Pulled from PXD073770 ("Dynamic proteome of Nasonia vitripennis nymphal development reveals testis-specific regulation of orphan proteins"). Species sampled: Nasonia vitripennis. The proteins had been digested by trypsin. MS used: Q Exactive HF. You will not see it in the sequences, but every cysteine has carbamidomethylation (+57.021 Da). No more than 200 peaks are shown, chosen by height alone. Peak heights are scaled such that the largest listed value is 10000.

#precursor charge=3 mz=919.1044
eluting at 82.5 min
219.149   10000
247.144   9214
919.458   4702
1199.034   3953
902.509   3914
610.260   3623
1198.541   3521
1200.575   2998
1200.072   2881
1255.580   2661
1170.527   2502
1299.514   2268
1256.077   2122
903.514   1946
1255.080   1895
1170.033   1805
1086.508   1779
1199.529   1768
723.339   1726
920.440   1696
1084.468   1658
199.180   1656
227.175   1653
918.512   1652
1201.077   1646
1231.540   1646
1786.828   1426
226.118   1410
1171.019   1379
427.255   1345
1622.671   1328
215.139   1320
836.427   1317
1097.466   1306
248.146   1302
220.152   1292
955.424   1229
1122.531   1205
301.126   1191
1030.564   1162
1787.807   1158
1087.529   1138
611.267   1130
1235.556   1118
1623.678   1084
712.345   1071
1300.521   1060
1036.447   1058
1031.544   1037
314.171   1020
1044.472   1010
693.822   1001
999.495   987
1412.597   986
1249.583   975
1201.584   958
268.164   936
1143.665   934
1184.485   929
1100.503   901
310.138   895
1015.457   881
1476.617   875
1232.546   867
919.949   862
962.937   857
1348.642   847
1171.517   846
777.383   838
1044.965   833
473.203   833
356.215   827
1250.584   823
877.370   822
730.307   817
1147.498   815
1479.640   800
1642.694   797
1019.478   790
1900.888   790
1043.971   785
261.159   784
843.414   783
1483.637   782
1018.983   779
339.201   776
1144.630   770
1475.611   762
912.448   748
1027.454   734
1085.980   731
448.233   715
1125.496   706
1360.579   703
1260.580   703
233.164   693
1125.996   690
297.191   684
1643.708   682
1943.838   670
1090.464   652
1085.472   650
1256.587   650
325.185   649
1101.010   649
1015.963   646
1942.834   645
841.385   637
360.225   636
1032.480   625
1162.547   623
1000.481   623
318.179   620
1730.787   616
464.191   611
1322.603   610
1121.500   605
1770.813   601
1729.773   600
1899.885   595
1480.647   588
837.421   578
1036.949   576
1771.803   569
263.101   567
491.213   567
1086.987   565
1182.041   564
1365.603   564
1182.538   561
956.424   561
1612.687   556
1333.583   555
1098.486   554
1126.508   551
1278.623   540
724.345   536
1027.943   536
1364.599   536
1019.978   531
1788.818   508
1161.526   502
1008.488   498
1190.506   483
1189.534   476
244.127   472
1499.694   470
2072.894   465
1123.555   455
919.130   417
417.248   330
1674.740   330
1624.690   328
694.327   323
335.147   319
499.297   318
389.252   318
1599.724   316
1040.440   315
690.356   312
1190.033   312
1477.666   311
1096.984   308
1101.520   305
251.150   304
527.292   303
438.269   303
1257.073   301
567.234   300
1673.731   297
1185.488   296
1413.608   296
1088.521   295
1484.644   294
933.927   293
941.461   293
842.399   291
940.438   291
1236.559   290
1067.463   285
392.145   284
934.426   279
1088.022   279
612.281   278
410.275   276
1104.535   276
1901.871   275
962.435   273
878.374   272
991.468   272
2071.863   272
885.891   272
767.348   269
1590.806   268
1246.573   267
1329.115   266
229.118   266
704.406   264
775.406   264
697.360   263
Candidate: VFLGPAVEGDKYDDYSYLLHYYQ
Match confidence: 99%
PTMs: none
Chemical formula: C131H179N27O39
Calculated monoisotopic mass: 2754.2853 Da
Error: +2.2 ppm
Bond coverage: 18 of 22
Observed mass: 2754.291 Da
Stretches of unproven order: V1-F2, A6-V7, G9-D10, Y22-Q23
Ion assignments: y2 (310.138), y3 (473.203), y4 (610.260), y5 (723.339), y6 (836.427), y7 (999.495), y8 (1086.508), y9 (1249.583), y10 (1364.599), y11 (1479.640), y12 (1642.694), y13 (1770.813), y13^2+ (885.891), y15 (1942.834), y16 (2071.863), y16^2+ (1036.447), y18^2+ (1121.500), y19^2+ (1170.033), y20^2+ (1198.541), y21^2+ (1255.080), b2 (247.144), b3 (360.225), b4 (417.248), y15-18^2+ (962.937), y16-18^2+ (1027.454), y16-17^2+ (1027.943), y19-17^2+ (1161.526), y20-18^2+ (1189.534), y21-17^2+ (1246.573), a2 (219.149), a4 (389.252), GPA internal (226.118), LGP internal (268.164), FLG internal (318.179), GPAV internal (325.185), LGPA internal (339.201), HYY internal (464.191), a2 isotope (220.152), b2 isotope (248.146), y4 isotope (611.267), y5 isotope (724.345), y16^2+ isotope (1036.949), y19^2+ isotope (1170.527), y19^2+ 2nd isotope (1171.019), y19^2+ 3rd isotope (1171.517), y20-18^2+ isotope (1190.033), y20^2+ isotope (1199.034), y20^2+ 2nd isotope (1199.529), y9 isotope (1250.584), y21^2+ isotope (1255.580), y21^2+ 2nd isotope (1256.077), y21^2+ 3rd isotope (1256.587), y10 isotope (1365.603), y11 isotope (1480.647), y12 isotope (1643.708), y13 isotope (1771.803), y15 isotope (1943.838)